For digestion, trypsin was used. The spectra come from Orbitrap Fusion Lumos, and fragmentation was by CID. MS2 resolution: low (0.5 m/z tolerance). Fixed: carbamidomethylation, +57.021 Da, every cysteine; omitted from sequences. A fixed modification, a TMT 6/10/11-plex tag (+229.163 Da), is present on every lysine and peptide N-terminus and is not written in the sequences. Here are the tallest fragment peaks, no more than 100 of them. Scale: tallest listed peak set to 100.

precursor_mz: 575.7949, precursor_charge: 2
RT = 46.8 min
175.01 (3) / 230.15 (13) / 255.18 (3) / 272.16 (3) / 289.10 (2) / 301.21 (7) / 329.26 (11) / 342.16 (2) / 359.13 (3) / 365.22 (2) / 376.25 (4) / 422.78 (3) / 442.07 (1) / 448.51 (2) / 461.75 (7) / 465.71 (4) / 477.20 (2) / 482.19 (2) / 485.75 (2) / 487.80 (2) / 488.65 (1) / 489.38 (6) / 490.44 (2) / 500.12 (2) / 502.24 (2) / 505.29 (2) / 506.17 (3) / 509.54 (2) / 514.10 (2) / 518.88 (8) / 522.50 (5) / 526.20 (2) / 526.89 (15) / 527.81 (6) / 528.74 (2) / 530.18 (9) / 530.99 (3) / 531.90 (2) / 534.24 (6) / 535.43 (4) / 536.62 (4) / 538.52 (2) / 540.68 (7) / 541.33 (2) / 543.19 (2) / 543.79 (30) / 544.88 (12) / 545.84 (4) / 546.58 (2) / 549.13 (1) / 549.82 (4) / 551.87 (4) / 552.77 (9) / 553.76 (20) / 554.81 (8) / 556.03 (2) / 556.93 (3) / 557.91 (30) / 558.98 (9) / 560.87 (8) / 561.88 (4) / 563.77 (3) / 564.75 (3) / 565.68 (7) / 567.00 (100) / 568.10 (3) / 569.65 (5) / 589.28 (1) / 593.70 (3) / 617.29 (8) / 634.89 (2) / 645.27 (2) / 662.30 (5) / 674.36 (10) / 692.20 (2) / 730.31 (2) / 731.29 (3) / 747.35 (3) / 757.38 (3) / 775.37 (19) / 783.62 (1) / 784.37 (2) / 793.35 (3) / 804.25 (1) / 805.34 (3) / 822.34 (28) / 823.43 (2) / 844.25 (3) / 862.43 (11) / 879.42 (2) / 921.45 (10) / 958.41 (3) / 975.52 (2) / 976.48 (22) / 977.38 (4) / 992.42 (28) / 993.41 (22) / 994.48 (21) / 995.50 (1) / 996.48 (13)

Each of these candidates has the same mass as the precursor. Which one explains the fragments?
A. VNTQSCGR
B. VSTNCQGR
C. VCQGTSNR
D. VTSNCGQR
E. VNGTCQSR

Final answer: C, VCQGTSNR.

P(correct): 99%
Peaks accounted for:
- 376.25: y3
- 534.24: y5
- 662.30: y6
- 822.34: y7
- 329.26: b1
- 489.38: b2
- 617.29: b3
- 674.36: b4
- 775.37: b5
- 862.43: b6
- 976.48: b7
- 272.16: y2-NH3
- 359.13: y3-NH3
- 230.15: y4-H2O²⁺
- 805.34: y7-NH3
- 757.38: b5-H2O
- 958.41: b7-H2O
- 301.21: a1
- 747.35: a5
- 567.00: p-H2O²⁺
- 490.44: b2 iso1
- 823.43: y7 iso1
- 977.38: b7 iso1